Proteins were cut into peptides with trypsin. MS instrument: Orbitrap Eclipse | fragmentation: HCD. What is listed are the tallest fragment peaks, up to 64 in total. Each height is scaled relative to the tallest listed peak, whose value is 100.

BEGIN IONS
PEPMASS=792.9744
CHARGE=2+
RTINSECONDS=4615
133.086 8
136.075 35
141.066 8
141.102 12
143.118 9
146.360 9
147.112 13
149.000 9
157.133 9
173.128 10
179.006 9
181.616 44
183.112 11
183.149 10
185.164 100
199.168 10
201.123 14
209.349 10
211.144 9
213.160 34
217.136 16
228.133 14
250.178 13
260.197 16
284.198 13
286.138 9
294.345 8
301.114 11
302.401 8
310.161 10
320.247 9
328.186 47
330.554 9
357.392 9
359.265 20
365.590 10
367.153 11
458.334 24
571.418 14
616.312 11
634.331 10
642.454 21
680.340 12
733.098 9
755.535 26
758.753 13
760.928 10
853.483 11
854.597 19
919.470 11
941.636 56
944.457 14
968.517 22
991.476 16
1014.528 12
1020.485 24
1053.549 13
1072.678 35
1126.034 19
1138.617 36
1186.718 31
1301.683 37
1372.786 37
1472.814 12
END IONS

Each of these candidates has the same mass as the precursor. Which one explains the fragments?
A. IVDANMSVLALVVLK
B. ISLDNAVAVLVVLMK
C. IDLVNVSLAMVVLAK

IVDANMSVLALVVLK (A). For the b and y ions, the match counts are 14 for A, 2 for B and 1 for C.

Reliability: confident
Interpreted peaks: 147.112: y1, 185.164: a2, 213.160: b2, 260.197: y2, 284.198: VLA internal, 286.138: VDA internal, 301.114: DAN internal, 328.186: b3, 359.265: y3, 458.334: y4, 571.418: y5, 642.454: y6, 755.535: y7, 941.636: y9, 1014.528: b10, 1072.678: y10, 1186.718: y11, 1372.786: y13